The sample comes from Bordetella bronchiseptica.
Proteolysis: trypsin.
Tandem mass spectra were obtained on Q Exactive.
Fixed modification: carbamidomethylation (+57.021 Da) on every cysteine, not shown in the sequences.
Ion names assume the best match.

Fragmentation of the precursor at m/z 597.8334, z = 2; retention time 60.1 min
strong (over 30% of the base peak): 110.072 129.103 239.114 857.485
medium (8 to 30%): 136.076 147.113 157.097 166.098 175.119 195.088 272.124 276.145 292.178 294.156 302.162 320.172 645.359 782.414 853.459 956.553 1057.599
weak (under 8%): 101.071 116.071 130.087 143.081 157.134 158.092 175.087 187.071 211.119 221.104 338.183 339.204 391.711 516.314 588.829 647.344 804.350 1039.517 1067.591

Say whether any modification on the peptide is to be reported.
No, none to report.

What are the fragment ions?
175.12 y1 | 647.34 y6 | 857.49 y8 | 956.55 y9 | 1057.60 y10 | 239.11 b2 | 338.18 b3 | 158.09 y1-NH3 | 221.10 b2-H2O | 320.17 b3-H2O | 211.12 a2 | 588.83 precursor-H2O++ | 339.20 PLQ internal | 101.07 Q immonium | 110.07 H immonium

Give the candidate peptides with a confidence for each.
HTVPLQASVSR
Confidence: secure, 99%
Next best: -
Probable co-eluting peptide: GVDAAHEEIVR (2+), giving 157.10 b2 | 272.12 b3 | 516.31 y4 | 645.36 y5 | 782.41 y6 | 853.46 y7 | 1039.52 y9